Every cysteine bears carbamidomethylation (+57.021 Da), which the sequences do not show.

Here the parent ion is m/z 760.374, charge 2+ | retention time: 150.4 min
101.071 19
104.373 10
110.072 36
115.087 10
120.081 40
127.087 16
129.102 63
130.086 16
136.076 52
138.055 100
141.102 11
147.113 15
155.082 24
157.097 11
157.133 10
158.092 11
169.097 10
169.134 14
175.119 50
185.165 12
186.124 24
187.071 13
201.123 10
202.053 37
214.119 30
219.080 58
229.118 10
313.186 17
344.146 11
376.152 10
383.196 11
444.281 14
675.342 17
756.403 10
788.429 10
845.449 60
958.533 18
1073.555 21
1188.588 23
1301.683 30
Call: AM(+15.99)LDDLGLENTGVR
ID confidence: high, 99%
PTMs: oxidation on M2 | Elemental formula: C62H106N18O24S | Calculated monoisotopic mass: 1518.7348 Da | Explained intensity: 37% | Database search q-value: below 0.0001 | Protein: Glutathione-disulfide reductase (L490_2228, A0ABR4RF86) | Location: 264-277 | Residues the ladder does not order: A1-M2, E9-V13
Peak annotations: 845.449: y8; 219.080: b2; 175.119: y1; 1301.683: y12; 155.082: b2-CH4SO; 1188.588: y11; 1073.555: y10; 958.533: y9; 675.342: y6; 383.196: b4-CH4SO; 158.092: y1-NH3; 344.146: int LDD; 788.429: y7; 376.152: int M(+15.99)LD

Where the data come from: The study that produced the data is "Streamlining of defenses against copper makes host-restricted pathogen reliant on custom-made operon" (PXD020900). The sample was obtained from Bordetella bronchiseptica. Protease used: trypsin. The mass spectrometer used for acquisition was Q Exactive.